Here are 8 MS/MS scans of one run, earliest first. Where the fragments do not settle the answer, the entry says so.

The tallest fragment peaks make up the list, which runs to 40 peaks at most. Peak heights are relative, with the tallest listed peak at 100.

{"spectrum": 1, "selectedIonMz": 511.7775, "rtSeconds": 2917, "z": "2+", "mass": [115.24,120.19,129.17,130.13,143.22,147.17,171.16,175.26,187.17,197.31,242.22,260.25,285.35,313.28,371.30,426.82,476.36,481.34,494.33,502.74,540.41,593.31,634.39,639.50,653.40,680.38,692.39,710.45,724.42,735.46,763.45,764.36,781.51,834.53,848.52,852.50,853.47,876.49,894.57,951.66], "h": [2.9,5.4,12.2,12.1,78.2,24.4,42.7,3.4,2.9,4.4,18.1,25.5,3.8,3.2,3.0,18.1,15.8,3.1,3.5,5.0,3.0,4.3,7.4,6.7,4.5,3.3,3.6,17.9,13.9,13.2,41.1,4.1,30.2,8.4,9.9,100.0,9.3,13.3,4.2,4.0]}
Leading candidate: AVAAAVEELK with a sodium ion in place of a proton (+21.982 Da) (unlocalised), probability 90%
Peak annotations: 147.17 -> y1 +K, 260.25 -> y2 +L, 540.41 -> y4 +E[Cation:Na]E, 639.50 -> y5 +V, 710.45 -> y6 +A, 781.51 -> y7 +A, 852.50 -> y8 +A, 426.82 -> y8 2+, 951.66 -> y9 +V, 476.36 -> y9 2+, 171.16 -> b2 +AV, 242.22 -> b3 +A, 313.28 -> b4 +A, 634.39 -> b7 +AVE[Cation:Na], 763.45 -> b8 +E, 876.49 -> b9 +L, 129.17 -> y1-H2O, 371.30 -> y3-H2O, 692.39 -> y6-H2O, 834.53 -> y8-H2O, 143.22 -> a2, 285.35 -> a4, 735.46 -> a8, 848.52 -> a9, 502.74 -> p-H2O 2+, 853.47 -> y8 isotope

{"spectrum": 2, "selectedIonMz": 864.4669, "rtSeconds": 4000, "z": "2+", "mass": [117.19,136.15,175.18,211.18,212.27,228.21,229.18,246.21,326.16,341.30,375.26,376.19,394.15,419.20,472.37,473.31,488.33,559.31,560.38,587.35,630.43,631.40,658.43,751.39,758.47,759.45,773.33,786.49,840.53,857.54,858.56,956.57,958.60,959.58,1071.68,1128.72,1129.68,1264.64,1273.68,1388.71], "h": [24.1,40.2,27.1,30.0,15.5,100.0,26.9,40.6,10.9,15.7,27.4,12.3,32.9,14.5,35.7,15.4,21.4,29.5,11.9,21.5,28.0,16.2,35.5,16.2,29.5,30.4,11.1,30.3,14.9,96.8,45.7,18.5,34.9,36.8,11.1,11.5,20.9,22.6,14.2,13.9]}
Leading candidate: VQLN[Deamidated]GSGLTVQASPLSR, probability 50%; or VQLNGSGLTVQ[Deamidated]ASPLSR, probability 10%; or anything else, probability 40%
The doubt is over which residue is modified.
Peak annotations under the best match: 175.18 -> y1 +R, 375.26 -> y3 +LS, 472.37 -> y4 +P, 559.31 -> y5 +S, 630.43 -> y6 +A, 758.47 -> y7 +Q, 857.54 -> y8 +V, 958.60 -> y9 +T, 1071.68 -> y10 +L, 1128.72 -> y11 +G, 228.21 -> b2 +VQ, 341.30 -> b3 +L, 840.53 -> y8-NH3, 211.18 -> b2-NH3, 473.31 -> y4 isotope, 560.38 -> y5 isotope, 858.56 -> y8 isotope

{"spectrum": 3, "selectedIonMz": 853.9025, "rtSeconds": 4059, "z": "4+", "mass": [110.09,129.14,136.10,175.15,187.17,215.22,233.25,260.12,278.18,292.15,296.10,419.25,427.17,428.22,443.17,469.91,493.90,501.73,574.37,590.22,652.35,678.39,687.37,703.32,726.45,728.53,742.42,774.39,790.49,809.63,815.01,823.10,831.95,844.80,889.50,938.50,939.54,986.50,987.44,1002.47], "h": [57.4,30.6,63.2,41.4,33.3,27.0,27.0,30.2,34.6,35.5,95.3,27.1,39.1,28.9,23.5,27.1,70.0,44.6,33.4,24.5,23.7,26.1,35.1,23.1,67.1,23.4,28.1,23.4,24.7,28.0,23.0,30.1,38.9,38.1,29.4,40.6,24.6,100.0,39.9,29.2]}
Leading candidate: ASHM[Oxidation]FLSPDKDGQMTIYQTSGNPYGHIIMR selected as M+1, probability 55%; or ASHMFLSPDKDGQM[Oxidation]TIYQTSGNPYGHIIMR selected as M+1, probability 35%
The doubt is over which residue is modified.
Peak annotations under the best match: 175.15 -> y1 +R, 419.25 -> y3 +IM, 726.45 -> y6 +GHI, 889.50 -> y7 +Y, 986.50 -> y8 +P, 493.90 -> y8 2+, 296.10 -> b3 +ASH, 443.17 -> b4 +M[Oxidation], 590.22 -> b5 +F, 703.32 -> b6 +L, 790.49 -> b7 +S, 1002.47 -> b9 +PD, 501.73 -> b9 2+, 831.95 -> b15 2+, 809.63 -> b22 3+, 278.18 -> b3-H2O, 110.09 -> immonium H, 136.10 -> immonium Y, 987.44 -> y8 isotope

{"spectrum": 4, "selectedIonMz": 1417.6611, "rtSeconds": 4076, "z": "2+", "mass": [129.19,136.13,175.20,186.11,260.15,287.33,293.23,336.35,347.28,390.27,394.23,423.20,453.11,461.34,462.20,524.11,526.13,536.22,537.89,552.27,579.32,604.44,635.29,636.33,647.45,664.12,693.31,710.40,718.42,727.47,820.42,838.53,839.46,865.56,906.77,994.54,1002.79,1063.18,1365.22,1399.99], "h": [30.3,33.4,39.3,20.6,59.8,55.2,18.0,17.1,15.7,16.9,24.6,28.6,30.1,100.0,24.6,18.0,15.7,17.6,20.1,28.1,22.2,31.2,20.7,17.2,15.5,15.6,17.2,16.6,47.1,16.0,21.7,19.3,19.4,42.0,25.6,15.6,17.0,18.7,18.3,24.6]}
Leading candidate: VC[Carbamidomethyl]YETGKPAQTEYNVVEFAADNTAR selected as M+1, probability 98%
Peak annotations: 175.20 -> y1 +R, 347.28 -> y3 +TA, 461.34 -> y4 +N, 647.45 -> y6 +AD, 718.42 -> y7 +A, 865.56 -> y8 +F, 994.54 -> y9 +E, 260.15 -> b2 +VC[Carbamidomethyl], 423.20 -> b3 +Y, 552.27 -> b4 +E, 710.40 -> b6 +TG, 838.53 -> b7 +K, 635.29 -> b5-H2O, 693.31 -> b6-NH3, 820.42 -> b7-H2O, 136.13 -> immonium Y, 462.20 -> y4 isotope

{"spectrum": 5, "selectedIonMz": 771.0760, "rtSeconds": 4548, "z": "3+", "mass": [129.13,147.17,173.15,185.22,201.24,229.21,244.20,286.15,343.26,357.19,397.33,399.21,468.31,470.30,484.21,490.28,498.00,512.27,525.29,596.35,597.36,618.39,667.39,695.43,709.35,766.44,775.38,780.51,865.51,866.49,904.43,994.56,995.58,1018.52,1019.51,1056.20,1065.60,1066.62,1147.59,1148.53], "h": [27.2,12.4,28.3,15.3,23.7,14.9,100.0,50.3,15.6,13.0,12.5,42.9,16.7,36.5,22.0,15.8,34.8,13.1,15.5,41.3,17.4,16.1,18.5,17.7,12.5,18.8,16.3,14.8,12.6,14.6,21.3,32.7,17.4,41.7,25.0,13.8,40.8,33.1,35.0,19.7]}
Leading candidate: ADVLAKPAVEAVEN[Deamidated]GDIQFVPK, probability 85%; or ADVLAKPAVEAVENGDIQ[Deamidated]FVPK, probability 5%
The doubt is over which residue is modified.
Peak annotations under the best match: 147.17 -> y1 +K, 244.20 -> y2 +P, 343.26 -> y3 +V, 490.28 -> y4 +F, 618.39 -> y5 +Q, 1018.52 -> y9, 1147.59 -> y10 +E, 709.35 -> y20 3+, 286.15 -> b3 +ADV, 399.21 -> b4 +L, 470.30 -> b5 +A, 695.43 -> b7 +KP, 766.44 -> b8 +A, 865.51 -> b9 +V, 994.56 -> b10 +E, 498.00 -> b10 2+, 1065.60 -> b11 +A, 129.13 -> y1-H2O, 667.39 -> a7, 995.58 -> b10 isotope, 1019.51 -> y9 isotope, 1066.62 -> b11 isotope, 1148.53 -> y10 isotope

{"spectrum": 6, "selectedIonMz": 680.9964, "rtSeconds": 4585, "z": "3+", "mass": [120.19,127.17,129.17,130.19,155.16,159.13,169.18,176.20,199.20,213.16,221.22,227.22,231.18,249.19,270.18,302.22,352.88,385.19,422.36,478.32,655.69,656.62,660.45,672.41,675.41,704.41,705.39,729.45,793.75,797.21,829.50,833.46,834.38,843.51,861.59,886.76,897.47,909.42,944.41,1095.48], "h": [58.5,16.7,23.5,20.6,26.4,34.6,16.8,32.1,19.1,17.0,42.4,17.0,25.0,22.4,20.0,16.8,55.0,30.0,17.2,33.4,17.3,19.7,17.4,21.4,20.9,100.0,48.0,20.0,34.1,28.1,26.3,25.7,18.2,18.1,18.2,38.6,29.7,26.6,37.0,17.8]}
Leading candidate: [Delta:H(2)C(2)]-AGDDAARPEWLEPEFGVR, probability 85%; or anything else, probability 15%
Peak annotations: 478.32 -> y4, 704.41 -> y6 +PE, 352.88 -> y6 2+, 833.46 -> y7 +E, 793.75 -> y13 2+, 886.76 -> y15 2+ +DA, 944.41 -> y16 2+ +D, 155.16 -> b2 +[Delta:H(2)C(2)]-AG, 270.18 -> b3 +D, 385.19 -> b4 +D, 909.42 -> b9, 1095.48 -> b10 +W, 660.45 -> b12-H2O 2+, 127.17 -> a2, 675.41 -> p-H2O 3+, 120.19 -> immonium F, 159.13 -> immonium W, 705.39 -> y6 isotope

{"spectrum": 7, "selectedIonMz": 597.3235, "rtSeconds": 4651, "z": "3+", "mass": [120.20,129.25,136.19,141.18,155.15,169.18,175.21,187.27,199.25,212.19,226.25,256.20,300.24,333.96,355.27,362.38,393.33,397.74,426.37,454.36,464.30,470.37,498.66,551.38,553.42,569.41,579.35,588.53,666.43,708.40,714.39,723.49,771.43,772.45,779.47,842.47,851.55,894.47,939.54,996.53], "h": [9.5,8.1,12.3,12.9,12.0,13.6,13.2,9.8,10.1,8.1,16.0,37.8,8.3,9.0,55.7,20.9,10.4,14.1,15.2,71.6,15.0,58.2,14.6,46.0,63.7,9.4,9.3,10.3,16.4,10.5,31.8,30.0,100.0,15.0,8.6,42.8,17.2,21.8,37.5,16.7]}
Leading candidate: [Delta:H(2)C(2)]-TQVVVLGAGPAGYSAAFR, probability 80%; or anything else, probability 20%
Peak annotations: 175.21 -> y1 +R, 393.33 -> y3 +AF, 464.30 -> y4 +A, 551.38 -> y5 +S, 714.39 -> y6 +Y, 771.43 -> y7 +G, 842.47 -> y8 +A, 939.54 -> y9 +P, 470.37 -> y9 2+, 996.53 -> y10 +G, 498.66 -> y10 2+, 256.20 -> b2 +[Delta:H(2)C(2)]-TQ, 355.27 -> b3 +V, 454.36 -> b4 +V, 553.42 -> b5 +V, 666.43 -> b6 +L, 333.96 -> b6 2+, 723.49 -> b7 +G, 362.38 -> b7 2+, 851.55 -> b9 +AG, 426.37 -> b9 2+ or a4, 120.20 -> immonium F, 136.19 -> immonium Y, 772.45 -> y7 isotope

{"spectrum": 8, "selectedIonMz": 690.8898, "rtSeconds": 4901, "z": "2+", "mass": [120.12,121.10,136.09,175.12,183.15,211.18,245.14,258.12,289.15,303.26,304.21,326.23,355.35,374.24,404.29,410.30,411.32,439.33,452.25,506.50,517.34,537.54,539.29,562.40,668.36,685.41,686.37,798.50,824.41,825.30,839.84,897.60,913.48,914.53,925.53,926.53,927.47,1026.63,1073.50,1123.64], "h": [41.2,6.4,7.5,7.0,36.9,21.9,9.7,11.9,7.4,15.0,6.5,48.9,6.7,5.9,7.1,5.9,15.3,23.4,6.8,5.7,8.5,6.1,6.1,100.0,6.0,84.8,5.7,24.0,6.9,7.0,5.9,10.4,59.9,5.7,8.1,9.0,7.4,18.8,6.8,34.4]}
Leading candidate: SGLPLDLPALQEK, probability 99%
Peak annotations: 404.29 -> y3 +QEK, 517.34 -> y4 +L, 685.41 -> y6 +PA, 798.50 -> y7 +L, 913.48 -> y8 +D, 1026.63 -> y9 +L, 1123.64 -> y10 +P, 562.40 -> y10 2+, 258.12 -> b3 +SGL, 355.35 -> b4 +P, 686.37 -> y6 isotope, 914.53 -> y8 isotope

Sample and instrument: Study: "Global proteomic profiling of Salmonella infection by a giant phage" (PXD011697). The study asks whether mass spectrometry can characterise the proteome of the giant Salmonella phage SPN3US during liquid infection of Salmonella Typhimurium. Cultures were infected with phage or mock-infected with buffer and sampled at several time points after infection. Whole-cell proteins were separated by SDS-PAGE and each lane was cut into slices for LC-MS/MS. Conditions of this sample: organism: Salmonella enterica serovar Typhimurium; material: cells; medium: M9CA medium with glucose. The digestion used trypsin. MS used: Orbitrap Fusion Lumos. Fragment m/z values are accurate only to about 0.5.